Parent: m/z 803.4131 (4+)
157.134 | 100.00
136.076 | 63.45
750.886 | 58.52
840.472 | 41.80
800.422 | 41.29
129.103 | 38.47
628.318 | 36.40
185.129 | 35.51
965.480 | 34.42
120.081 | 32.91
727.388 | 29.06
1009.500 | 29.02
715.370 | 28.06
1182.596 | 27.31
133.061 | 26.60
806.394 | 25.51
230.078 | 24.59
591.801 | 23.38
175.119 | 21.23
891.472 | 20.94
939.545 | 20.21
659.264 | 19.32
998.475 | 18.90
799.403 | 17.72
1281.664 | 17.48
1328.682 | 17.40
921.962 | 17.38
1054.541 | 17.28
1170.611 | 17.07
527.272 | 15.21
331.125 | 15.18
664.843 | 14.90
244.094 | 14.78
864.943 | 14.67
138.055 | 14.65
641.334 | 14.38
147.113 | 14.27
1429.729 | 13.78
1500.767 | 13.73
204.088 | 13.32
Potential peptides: {"AIADGVHVQYQVSNEVATGTC[Carbamidomethyl]AVLVTGTH[Carbamidomethyl]R": "leaning, 70%"}
Neutral mass: 3209.623 Da
Explained peaks:
m/z 136.076: Y immonium
m/z 157.134: a2+
m/z 175.119: y1+
m/z 185.129: b2+
m/z 244.094: internal-NE
m/z 331.125: internal-SNE
m/z 527.272: y4+
m/z 591.801: b11++
m/z 628.318: y5+
m/z 641.334: b12++
m/z 664.843: y12++
m/z 715.370: y13++
m/z 727.388: y6+
m/z 750.886: y14++
m/z 800.422: y15++
m/z 806.394: b15++
m/z 840.472: y7+
m/z 864.943: y16++
m/z 891.472: b9+
m/z 921.962: y17++
m/z 939.545: y8+
m/z 965.480: y18++
m/z 1009.500: y28+++
m/z 1054.541: b10+
m/z 1170.611: y10+
m/z 1182.596: b11+
m/z 1281.664: b12+
m/z 1328.682: y12+
m/z 1429.729: y13+
m/z 1500.767: y14+

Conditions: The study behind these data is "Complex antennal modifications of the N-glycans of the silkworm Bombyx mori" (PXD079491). In terms of species, the sample is from Bombyx mori. The study characterises the N-glycome and N-glycoproteome of the silkworm Bombyx mori larvae and pupae, including virus-susceptible and virus-resistant strains, and finds glucuronylated and phosphorylcholine-modified glycans. The deposited run is a HILIC-enriched tryptic glycopeptide sample used to identify which proteins carry these glycans. Digestion of the proteins employed trypsin. The peptide ions were fragmented by HCD; the mass spectrometer was Q Exactive HF.